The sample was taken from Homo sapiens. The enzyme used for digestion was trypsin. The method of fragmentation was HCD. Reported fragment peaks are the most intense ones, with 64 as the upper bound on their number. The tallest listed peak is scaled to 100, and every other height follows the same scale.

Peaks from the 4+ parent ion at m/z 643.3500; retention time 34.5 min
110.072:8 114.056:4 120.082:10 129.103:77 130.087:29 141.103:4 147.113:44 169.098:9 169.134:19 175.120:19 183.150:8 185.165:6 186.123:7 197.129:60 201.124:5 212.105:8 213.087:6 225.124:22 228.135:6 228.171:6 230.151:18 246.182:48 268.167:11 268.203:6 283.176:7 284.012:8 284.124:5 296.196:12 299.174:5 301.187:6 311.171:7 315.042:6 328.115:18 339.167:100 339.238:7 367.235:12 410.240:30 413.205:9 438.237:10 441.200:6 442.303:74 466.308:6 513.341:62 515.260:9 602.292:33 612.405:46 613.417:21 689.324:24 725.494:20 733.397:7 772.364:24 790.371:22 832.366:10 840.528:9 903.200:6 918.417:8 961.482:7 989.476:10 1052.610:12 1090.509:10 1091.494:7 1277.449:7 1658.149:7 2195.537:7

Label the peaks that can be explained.
114.056 is b1+, 129.103 is y1-H2O+, 130.087 is y1-NH3+, 141.103 is internal AP-CO, 147.113 is y1+, 169.098 is internal AP, 169.134 is internal PV-CO, 197.129 is internal PV, 213.087 is internal PD, 228.171 is y2-H2O+, 230.151 is internal TK, 246.182 is y2+, 268.167 is internal VAP, 283.176 is internal ATK-H2O, 284.124 is internal APD, 296.196 is internal PVV, 301.187 is internal ATK, 328.115 is internal PDD, 367.235 is internal VAPV, 441.200 is internal PDDL, 442.303 is y4+, 513.341 is y5+, 515.260 is b5+, 602.292 is b6+, 612.405 is y6+, 689.324 is b7+, 725.494 is y7+, 772.364 is b8-H2O+, 790.371 is b8+, 840.528 is y8+, 989.476 is b10+, 1052.610 is y10+, 1090.509 is b11+

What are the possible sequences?
1. [Acetyl]-ASSRASSTQATKTKAPDDLVAPVVK (99%)

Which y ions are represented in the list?
y1, y2, y4, y5, y6, y7, y8 and y10.

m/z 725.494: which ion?
The ion at m/z 725.494 is y7+, corresponding to the last 7 residues (LVAPVVK), charge 1+.